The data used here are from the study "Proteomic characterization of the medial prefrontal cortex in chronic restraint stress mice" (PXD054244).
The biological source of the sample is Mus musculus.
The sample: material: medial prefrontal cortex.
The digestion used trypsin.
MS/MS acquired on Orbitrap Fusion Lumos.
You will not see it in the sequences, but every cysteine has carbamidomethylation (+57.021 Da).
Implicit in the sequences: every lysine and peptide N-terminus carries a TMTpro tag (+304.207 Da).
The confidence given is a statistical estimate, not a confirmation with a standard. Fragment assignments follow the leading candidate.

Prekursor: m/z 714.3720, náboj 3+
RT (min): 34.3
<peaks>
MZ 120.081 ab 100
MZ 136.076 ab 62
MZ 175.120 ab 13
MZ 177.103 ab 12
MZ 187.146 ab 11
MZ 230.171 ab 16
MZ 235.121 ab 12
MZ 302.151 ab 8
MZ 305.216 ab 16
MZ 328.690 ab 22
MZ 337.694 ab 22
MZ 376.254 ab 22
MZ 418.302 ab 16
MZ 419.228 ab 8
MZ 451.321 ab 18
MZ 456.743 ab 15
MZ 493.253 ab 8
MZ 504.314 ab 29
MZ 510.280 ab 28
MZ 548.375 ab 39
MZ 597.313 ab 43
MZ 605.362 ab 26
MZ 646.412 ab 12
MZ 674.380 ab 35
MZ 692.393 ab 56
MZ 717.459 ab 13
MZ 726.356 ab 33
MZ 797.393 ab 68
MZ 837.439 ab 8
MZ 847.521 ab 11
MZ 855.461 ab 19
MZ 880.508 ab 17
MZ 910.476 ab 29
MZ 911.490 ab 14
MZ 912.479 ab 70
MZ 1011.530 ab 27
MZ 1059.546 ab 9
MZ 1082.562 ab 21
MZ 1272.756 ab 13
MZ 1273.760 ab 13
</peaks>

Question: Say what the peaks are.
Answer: 120.081 -> F immonium | 136.076 -> Y immonium | 175.120 -> y(1) | 235.121 -> internal PH | 305.216 -> intact tag | 376.254 -> b(1) | 493.253 -> y(4)-NH3 | 504.314 -> b(2) | 510.280 -> y(4) | 597.313 -> y(5) | 605.362 -> b(3) | 674.380 -> b(4)-H2O | 692.393 -> b(4) | 726.356 -> y(6) | 797.393 -> y(7) | 837.439 -> b(5)-H2O | 855.461 -> b(5) | 910.476 -> y(8) | 912.479 -> b(6) | 1011.530 -> y(9) | 1059.546 -> b(7) | 1082.562 -> y(10)

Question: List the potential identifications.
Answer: AQTSYGFATLAESPHTR
Confidence in the match: confident